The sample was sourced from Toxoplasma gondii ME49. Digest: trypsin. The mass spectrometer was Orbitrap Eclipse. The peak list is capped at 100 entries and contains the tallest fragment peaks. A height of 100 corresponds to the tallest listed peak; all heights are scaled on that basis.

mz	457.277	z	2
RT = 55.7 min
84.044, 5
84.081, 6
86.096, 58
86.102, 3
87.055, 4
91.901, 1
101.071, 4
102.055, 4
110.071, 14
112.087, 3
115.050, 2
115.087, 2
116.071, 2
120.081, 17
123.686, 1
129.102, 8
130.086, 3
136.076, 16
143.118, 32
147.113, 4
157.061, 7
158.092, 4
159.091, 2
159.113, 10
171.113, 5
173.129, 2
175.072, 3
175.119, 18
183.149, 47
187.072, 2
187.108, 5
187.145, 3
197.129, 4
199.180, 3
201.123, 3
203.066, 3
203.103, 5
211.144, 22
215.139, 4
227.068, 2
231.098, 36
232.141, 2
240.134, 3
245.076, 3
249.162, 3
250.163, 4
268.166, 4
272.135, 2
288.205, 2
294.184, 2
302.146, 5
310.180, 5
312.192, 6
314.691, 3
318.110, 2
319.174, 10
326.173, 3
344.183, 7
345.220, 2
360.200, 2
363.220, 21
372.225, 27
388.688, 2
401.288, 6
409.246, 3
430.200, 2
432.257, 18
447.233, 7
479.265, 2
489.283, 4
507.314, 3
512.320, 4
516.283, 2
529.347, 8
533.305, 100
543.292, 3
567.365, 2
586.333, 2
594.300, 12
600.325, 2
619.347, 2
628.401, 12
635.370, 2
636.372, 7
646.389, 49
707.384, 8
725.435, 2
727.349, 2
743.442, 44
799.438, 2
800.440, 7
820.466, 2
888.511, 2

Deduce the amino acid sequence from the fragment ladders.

From precursor m/z 457.277 and charge 2+, the neutral mass comes to 912.539 Da.

y series, C-terminal residue first, counted from water plus a proton (19.018):
y1 175.119: +156.101 = R
y2 232.141: +57.022 = G
y3 319.174: +87.033 = S
y4 432.257: +113.083 = L/I
y5 533.305: +101.048 = T
y6 646.389: +113.084 = L/I
y7 743.442: +97.053 = P
Subtract the last y ion from the whole peptide (MH+): 170.10 = a gap that fits A + V, or G + L/I (order open)

b series from the N-terminal end, starting value H+ (1.007):
b2 171.113: +170.106 = a gap that fits A + V, or G + L/I (order open)
b3 268.166: +97.053 = P

The steps fix [170.106]PLTLSGR, where a mass stands for residues that they leave open. Each L may be isoleucine.

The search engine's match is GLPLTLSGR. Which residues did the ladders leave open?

Gap 170.106 -> GL (170.106)
Its calculated mass is 912.539 Da, and the precursor gives 912.539.

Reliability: very strong, 99%
What each peak is: 86.096 -> imm L/I | 112.087 -> imm R-NH3 | 143.118 -> a2 | 158.092 -> y1-NH3 | 171.113 -> b2 | 173.129 -> int(LS-CO) | 175.119 -> y1 | 183.149 -> int(LP-CO) | 187.145 -> int(LT-CO) | 197.129 -> int(LT-H2O) | 201.123 -> int(LS) | 211.144 -> int(LP) | 215.139 -> int(LT) | 232.141 -> y2 | 268.166 -> b3 | 294.184 -> int(PLT-H2O) | 302.146 -> y3-NH3 | 312.192 -> int(PLT) | 314.691 -> y6-H2O++ | 319.174 -> y3 | 363.220 -> y7-H2O++ | 372.225 -> y7++ | 432.257 -> y4 | 516.283 -> y5-NH3 | 533.305 -> y5 | 646.389 -> y6 | 725.435 -> y7-H2O | 743.442 -> y7